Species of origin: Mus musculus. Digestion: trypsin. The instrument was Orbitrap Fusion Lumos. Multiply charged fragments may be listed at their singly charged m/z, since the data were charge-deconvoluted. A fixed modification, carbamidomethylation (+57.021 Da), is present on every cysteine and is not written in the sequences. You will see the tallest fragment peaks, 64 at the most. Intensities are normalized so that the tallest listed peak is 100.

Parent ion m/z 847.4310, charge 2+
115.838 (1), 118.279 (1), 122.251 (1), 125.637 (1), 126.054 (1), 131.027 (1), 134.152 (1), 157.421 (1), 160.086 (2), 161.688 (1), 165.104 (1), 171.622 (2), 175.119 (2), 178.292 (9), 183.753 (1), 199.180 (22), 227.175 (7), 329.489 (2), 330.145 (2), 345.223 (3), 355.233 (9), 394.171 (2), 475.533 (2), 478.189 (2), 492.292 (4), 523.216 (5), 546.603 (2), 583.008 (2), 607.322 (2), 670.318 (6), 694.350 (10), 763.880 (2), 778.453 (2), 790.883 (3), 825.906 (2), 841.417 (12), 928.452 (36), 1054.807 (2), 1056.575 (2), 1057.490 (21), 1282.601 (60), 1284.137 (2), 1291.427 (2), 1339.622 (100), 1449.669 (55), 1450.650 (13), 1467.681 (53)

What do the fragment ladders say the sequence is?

Precursor record: m/z 847.4310 | charge 2+ | neutral mass 1692.847 Da.

y ladder, read from the C-terminal end, beginning with water plus a proton (19.018):
y1 175.119: +156.101 = R
y3 345.223: +170.104 = possibly A + V, or G + L/I
y4 492.292: +147.069 = F
y5 607.322: +115.030 = D
y6 694.350: +87.028 = S
y7 841.417: +147.067 = F
y8 928.452: +87.035 = S
y9 1057.490: +129.038 = E
y11 1282.601: +225.111 = possibly P + Q
y12 1339.622: +57.021 = G
y13 1467.681: +128.059 = Q
Gap between the last y ion and the whole peptide (MH+): 226.17 = perhaps L/I + L/I

b ladder from the N-terminus, baseline proton = 1.007:
b2 227.175: +226.168 = perhaps L/I + L/I
b3 355.233: +128.058 = Q

What the steps support is <226.168>QG<225.111>ESFSDF<170.104>R; they leave the rest open.

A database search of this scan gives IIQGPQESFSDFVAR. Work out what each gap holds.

The gap of 226.168 is II, calculated 226.168.
The gap of 225.111 is PQ, calculated 225.111.
The gap of 170.104 is VA, calculated 170.106.
Its calculated mass is 1692.847 Da, and the precursor gives 1692.847.

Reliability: very high, 99%
Matched peaks: {"y1": 175.119, "a2": 199.180, "b2": 227.175, "y3": 345.223, "b3": 355.233, "y4": 492.292, "y5": 607.322, "y12(2+)": 670.318, "y6": 694.350, "y14(2+)": 790.883, "y7": 841.417, "y8": 928.452, "y9": 1057.490, "y11": 1282.601, "y12": 1339.622, "y13-H2O": 1449.669, "y13-NH3": 1450.650, "y13": 1467.681}